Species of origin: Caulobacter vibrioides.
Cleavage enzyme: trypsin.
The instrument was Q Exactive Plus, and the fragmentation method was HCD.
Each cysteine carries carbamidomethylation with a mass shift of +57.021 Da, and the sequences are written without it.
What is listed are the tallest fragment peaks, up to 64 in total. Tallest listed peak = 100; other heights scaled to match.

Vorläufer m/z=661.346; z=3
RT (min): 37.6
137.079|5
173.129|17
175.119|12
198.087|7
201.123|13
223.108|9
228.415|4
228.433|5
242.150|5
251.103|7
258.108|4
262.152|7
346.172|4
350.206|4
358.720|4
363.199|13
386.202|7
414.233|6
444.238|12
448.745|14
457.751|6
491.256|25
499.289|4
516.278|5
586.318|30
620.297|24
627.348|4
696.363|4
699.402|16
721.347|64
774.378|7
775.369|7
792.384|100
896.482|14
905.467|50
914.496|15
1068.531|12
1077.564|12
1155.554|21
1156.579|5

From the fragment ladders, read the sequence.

The precursor ion at m/z 661.346 carries charge 3+, so its neutral mass is 1981.016 Da.

y series | from C-terminus | start H2O + H+ (19.018):
y1 175.119: +156.101 = R
y2 262.152: +87.033 = S
y3 363.199: +101.047 = T
y4 491.256: +128.057 = Q
y5 620.297: +129.041 = E
y6 721.347: +101.050 = T
y7 792.384: +71.037 = A
y8 905.467: +113.083 = L/I
y9 1068.531: +163.064 = Y
y10 1155.554: +87.023 = S
Difference between MH+ and the last y ion: 826.47 = a gap of unknown composition

With a proton (1.007) as the starting point, the b ladder from the N-terminus reads:
b2 201.123: +200.116 = maybe L/I + S, or T + V; order not shown
b? 586.318: +385.195 = a gap of unknown composition
b? 699.402: +113.084 = L/I
b? 914.496: +215.094 = maybe N + T, or Q + S; order not shown
b? 1077.564: +163.068 = Y

From b 699.402, y 1155.554 and the neutral mass: 128.07 = Q

That gives <gap 200.116><gap 385.195>LQSYLATEQTSR; these steps do not settle the rest. I and L are not distinguished.

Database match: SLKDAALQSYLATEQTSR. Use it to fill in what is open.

SL accounts for the 200.116 gap (calc. 200.116).
KDAA accounts for the 385.195 gap (calc. 385.196).
The peptide's calculated mass is 1981.012 Da.

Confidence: confident, 99%
Fragment matches:
- a(2)+, 173.129
- y(1)+, 175.119
- b(2)+, 201.123
- internal-SY-CO, 223.108
- internal-LQ, 242.150
- internal-SY, 251.103
- internal-EQ, 258.108
- y(2)+, 262.152
- y(3)-NH3+, 346.172
- b(7)++, 350.206
- y(3)+, 363.199
- internal-KDAA, 386.202
- b(8)++, 414.233
- b(9)-H2O++, 448.745
- b(9)++, 457.751
- y(4)+, 491.256
- b(6)+, 586.318
- y(5)+, 620.297
- b(7)+, 699.402
- y(6)+, 721.347
- y(7)-H2O+, 774.378
- y(7)+, 792.384
- b(9)-H2O+, 896.482
- y(8)+, 905.467
- b(9)+, 914.496
- y(9)+, 1068.531
- b(10)+, 1077.564
- y(10)+, 1155.554